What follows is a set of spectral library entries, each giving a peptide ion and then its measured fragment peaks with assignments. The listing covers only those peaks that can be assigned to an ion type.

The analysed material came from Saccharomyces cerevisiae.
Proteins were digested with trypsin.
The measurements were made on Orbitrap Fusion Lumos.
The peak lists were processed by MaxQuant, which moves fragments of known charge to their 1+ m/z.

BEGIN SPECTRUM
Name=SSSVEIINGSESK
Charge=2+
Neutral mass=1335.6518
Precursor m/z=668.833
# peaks
187.1080 8 int(SV); 201.1232 14 int(VE-CO); 229.1183 7 int(VE); 234.1451 12 y2; 244.0929 49 b3-H2O; 262.1038 11 b3
298.1398 7 int(SVE-H2O); 316.1514 9 int(SVE); 343.1614 15 b4-H2O; 450.2202 6 y4; 490.2143 7 b5; 507.2418 20 y5
621.2852 46 y6; 734.3684 77 y7; 847.4539 76 y8; 958.4872 19 y9-H2O; 976.4948 100 y9; 1075.5632 19 y10
1162.5927 15 y11
END SPECTRUM
Conf.: confident

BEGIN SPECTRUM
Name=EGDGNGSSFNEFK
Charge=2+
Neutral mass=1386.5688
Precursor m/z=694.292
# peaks
187.0710 8 b2; 244.0932 8 int(NE); 284.0878 30 b3-H2O; 287.0992 8 int(DGN); 294.1814 46 y2; 341.1094 18 b4-H2O
391.1602 9 int(FNE); 405.2146 19 y3-H2O; 423.2247 13 y3; 455.1529 9 b5-H2O; 456.1357 9 b5-NH3; 512.1742 19 b6-H2O
537.2678 23 y4; 684.3358 23 y5; 771.3688 60 y6; 858.4014 48 y7; 915.4219 100 y8; 1012.4421 11 y9-NH3
1029.4653 19 y9; 1069.4587 10 y10-NH3; 1086.4860 23 y10; 1201.5092 13 y11
END SPECTRUM
Conf.: confident

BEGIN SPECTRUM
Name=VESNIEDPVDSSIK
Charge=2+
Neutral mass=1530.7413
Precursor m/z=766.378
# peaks
201.1237 33 a2; 202.0827 16 int(SN); 229.1187 33 b2; 298.1407 4 b3-H2O; 312.1558 9 int(DPV); 313.1147 6 int(ESN-H2O)
315.1671 8 int(SNI); 316.1510 5 b3; 331.1256 5 int(ESN); 347.2294 5 y3; 399.1883 5 int(PVDS); 412.1837 7 b4-H2O
413.1680 5 b4-NH3; 427.1824 4 int(DPVD); 430.1942 7 b4; 434.2620 18 y4; 444.2097 5 int(ESNI); 515.2829 4 a5
543.2787 7 b5; 549.2900 12 y5; 745.4106 100 y7; 860.4374 45 y8; 971.4703 17 y9-H2O; 989.4799 82 y9
1102.5645 26 y10; 1216.6064 14 y11; 1286.6206 4 y12-NH3; 1303.6385 40 y12
END SPECTRUM
Conf.: confident

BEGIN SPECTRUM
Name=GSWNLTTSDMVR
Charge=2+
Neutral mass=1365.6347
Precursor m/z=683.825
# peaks
228.1348 4 int(NL); 301.1302 11 int(WN); 313.1304 8 b3-H2O; 405.2288 12 y3; 520.2568 5 y4; 558.2685 6 b5
607.2877 13 y5; 708.3358 40 y6; 809.3837 100 y7; 904.4563 5 y8-H2O; 922.4680 38 y8; 1019.4858 11 y9-NH3
1036.5106 41 y9
END SPECTRUM
Conf.: confident

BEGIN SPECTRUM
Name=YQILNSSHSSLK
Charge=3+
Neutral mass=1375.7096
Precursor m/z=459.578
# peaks
199.1806 26 int(IL-CO); 202.0825 10 int(NS); 227.1754 8 int(IL); 228.1345 10 int(LN); 260.1971 15 y2; 275.1033 12 b2-NH3
292.1297 42 b2; 347.2295 10 y3; 434.2616 16 y4; 571.3220 13 y5; 658.3527 15 y6; 745.3849 36 y7
842.4056 12 y8-NH3; 859.4284 100 y8; 955.4915 13 y9-NH3; 972.5121 55 y9; 1196.6357 20 y11-NH3
END SPECTRUM
Conf.: confident

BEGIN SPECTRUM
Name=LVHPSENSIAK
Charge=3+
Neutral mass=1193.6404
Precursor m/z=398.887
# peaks
185.0921 7 int(PS); 185.1649 12 a2; 200.1394 9 y2-H2O; 201.1234 13 y2-NH3; 209.1396 27 int(VH-CO); 218.1500 65 y2
235.1191 16 int(HP); 237.1347 89 int(VH); 315.1667 9 int(NSI); 331.2342 10 y3; 332.2090 14 b3-H2O; 350.2192 63 b3
418.2667 21 y4; 428.1781 7 int(PSEN); 515.2124 7 int(PSENS); 532.3103 20 y5; 534.3037 15 b5; 663.3476 14 b6
730.3772 6 y7-H2O; 748.3845 14 y7; 777.3942 8 b7; 827.4257 12 y8-H2O; 828.4119 61 y8-NH3; 845.4373 100 y8
864.4217 7 b8; 865.4218 7 b8 isotope
END SPECTRUM
Conf.: confident